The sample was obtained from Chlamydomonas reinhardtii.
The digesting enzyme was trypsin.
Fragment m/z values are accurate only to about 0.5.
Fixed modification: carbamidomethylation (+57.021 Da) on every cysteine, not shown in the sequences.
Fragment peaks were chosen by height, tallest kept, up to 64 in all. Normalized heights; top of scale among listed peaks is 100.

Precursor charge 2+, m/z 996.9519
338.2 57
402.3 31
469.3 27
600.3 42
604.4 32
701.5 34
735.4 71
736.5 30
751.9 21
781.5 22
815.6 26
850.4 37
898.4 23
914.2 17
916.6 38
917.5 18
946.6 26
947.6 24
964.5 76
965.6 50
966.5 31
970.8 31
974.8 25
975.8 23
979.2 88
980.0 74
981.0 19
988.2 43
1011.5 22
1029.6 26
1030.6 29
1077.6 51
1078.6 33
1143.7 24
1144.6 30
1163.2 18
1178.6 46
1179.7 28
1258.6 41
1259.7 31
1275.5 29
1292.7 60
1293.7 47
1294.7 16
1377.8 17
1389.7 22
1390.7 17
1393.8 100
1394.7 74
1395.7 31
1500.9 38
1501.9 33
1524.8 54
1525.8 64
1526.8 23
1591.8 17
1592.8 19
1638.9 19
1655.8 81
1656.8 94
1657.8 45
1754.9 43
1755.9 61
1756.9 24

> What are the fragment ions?
1393.8 → y(12)
1656.8 → y(14) M+1
1655.8 → y(14)
964.5 → y(8)
1394.7 → y(12) M+1
735.4 → y(6)
1525.8 → y(13) M+1
1292.7 → y(11)
338.2 → b(3)
1524.8 → y(13)
1077.6 → y(9)
965.6 → y(8) M+1
1293.7 → y(11) M+1
1178.6 → y(10)
1754.9 → y(15)
988.2 → precursor-H2O++
600.3 → b(5)
1258.6 → b(11)
916.6 → b(8)
850.4 → y(7)
701.5 → b(6)
1078.6 → y(9) M+1
604.4 → y(5)
402.3 → y(3)
1259.7 → b(11) M+1
736.5 → y(6) M+1
1179.7 → y(10) M+1
469.3 → b(4)
815.6 → b(7)
1029.6 → b(9)
946.6 → y(16)++
1143.7 → b(10)
898.4 → b(8)-H2O
1389.7 → b(12)
1011.5 → b(9)-H2O
1592.8 → b(14) M+1
917.5 → b(8) M+1
1390.7 → b(12) M+1
1591.8 → b(14)

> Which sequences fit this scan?
THVMMTNTLNDMSDLNR
Confidence in the match: near certain, 99%

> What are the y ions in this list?
y3, y5, y6, y7, y8, y9, y10, y11, y12, y13, y14, y15 and y16.

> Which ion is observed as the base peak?
m/z 1393.8 is assigned as y(12), that is, the last 12 residues (TNTLNDMSDLNR), charge 1+.